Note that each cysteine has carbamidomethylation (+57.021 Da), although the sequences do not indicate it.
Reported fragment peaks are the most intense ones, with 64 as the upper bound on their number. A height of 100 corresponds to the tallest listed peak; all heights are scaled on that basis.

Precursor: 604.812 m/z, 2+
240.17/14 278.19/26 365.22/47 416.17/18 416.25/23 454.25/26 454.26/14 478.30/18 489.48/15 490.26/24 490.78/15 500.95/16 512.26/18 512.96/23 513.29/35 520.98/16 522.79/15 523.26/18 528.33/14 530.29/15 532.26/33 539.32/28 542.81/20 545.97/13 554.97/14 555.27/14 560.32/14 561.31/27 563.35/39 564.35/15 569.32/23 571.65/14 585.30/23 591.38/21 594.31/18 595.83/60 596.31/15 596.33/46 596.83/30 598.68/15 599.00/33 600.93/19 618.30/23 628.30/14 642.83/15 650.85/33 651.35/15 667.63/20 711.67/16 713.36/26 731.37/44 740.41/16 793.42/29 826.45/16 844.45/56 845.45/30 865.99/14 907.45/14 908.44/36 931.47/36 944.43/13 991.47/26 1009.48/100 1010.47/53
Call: AKTDSDIISKM
How sure: 0.99
Chemical formula: C50H89N13O19S; Share of listed intensity explained: 44%; Bonds covered: 8 of 10; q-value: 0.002; Precursor neutral mass: 1207.609 Da; Order taken from the database: S5-D6, K10-M11
Annotated peaks:
y2	278.19
y3	365.22
y4	478.30
y5	591.38
y7	793.42
y8	908.44
y9	1009.48
y10^2	569.32
b4	416.25
b6	618.30
b7	731.37
b8	844.45
b9	931.47
y9-H2O	991.47
b7-H2O	713.36
b8-H2O	826.45
parent-H2O^2	595.83
b8 iso1	845.45
y9 iso1	1010.47

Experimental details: The sample analysed here came from Homo sapiens. Sample conditions: material: neural retina; clinical group: healthy (no visual impairment). Proteins were digested with chymotrypsin. Analysis was carried out on timsTOF Pro 2. Low-resolution MS/MS; allow 0.5 m/z on fragment masses.